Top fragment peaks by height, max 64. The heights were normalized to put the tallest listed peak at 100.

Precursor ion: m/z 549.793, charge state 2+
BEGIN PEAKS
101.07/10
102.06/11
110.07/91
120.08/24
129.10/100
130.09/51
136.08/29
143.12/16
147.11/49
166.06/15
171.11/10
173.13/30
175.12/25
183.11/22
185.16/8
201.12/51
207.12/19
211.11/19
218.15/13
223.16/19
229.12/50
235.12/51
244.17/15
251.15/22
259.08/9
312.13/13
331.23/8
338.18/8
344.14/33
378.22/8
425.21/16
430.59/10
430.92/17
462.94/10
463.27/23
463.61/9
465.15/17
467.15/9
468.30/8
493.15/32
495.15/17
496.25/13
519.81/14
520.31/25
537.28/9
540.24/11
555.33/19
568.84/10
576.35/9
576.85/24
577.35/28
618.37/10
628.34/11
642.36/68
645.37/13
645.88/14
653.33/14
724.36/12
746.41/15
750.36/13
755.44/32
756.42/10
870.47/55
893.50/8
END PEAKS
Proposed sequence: [Formyl]-TVDLSSHLAK
Confidence in the match: 65%
Lower-ranked matches: T[Formyl]VDLSSHLAK 20%; something else 15%
Too few site-determining ions to place the modification firmly.
Source protein: Dolichyl-diphosphooligosaccharide--protein glycosyltransferase subunit 1 (Rpn1, Q91YQ5); Position in protein: 40-49; Measured neutral mass: 1097.571 Da
Assignments under the best match:
| m/z | ion |
|---|---|
| 147.11 | y1 |
| 218.15 | y2 |
| 331.23 | y3 |
| 555.33 | y5 |
| 642.36 | y6 |
| 755.44 | y7 |
| 378.22 | y7++ |
| 870.47 | y8 |
| 229.12 | b2 |
| 344.14 | b3 |
| 129.10 | y1-H2O |
| 130.09 | y1-NH3 |
| 211.11 | b2-H2O |
| 102.06 | a1 |
| 201.12 | a2 |
| 312.13 | int. SSH |
| 338.18 | int. SHL |
| 110.07 | imm H |

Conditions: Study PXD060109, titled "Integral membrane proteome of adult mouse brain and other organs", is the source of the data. Organism: Mus musculus. Conditions of this sample: genotype: wild type; material: intestine; extract: integral membrane fraction (carbonate-extracted); time: adult. Protein cleavage by trypsin.